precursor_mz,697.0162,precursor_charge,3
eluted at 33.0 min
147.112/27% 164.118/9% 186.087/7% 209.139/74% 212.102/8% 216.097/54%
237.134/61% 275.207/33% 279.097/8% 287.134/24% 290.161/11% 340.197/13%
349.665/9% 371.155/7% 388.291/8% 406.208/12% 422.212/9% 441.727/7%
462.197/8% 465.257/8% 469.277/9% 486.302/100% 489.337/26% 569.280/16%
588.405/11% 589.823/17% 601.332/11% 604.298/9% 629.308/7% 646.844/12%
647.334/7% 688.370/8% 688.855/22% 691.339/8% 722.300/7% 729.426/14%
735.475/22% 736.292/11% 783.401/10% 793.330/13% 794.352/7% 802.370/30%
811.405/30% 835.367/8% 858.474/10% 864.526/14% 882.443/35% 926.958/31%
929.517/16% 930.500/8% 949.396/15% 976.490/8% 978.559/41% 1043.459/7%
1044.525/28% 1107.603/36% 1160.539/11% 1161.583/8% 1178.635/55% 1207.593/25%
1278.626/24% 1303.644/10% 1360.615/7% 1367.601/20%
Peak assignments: 486.30: y4, 209.14: a2, 237.13: b2, 882.44: b8, 275.21: y2, 926.96: y16^2+, 802.37: b14^2+, 811.41: b7, 1044.53: y9, 147.11: y1, 1207.59: y10, 1278.63: y11, 929.52: y8, 569.28: b5, 729.43: y6, 340.20: int. PNK, 406.21: b7^2+, 601.33: y5, 290.16: b3-H2O, 1160.54: b10, 858.47: y7, 422.21: b4, 604.30: y10^2+, 469.28: y4-NH3, 349.67: b6^2+, 691.34: prec-NH3^3+, 976.49: y17^2+, 462.20: int. ANFE, 279.10: int. YD, 212.10: int. PN, 465.26: y8^2+, 441.73: b8^2+, 1360.62: b12, 186.09: int. AN
Candidates, best first: {"HVANFEIAYDAEKDPNKK": "99%"}
Mods: none
Formula: C93H141N25O30
Mass error: -0.4 ppm
Protein: Apolipophorins (100120378, A0A7M7G5E8)

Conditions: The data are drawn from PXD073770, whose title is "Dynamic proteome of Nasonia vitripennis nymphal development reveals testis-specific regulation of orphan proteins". The material is from Nasonia vitripennis. Proteolysis: trypsin. The data come from Q Exactive HF.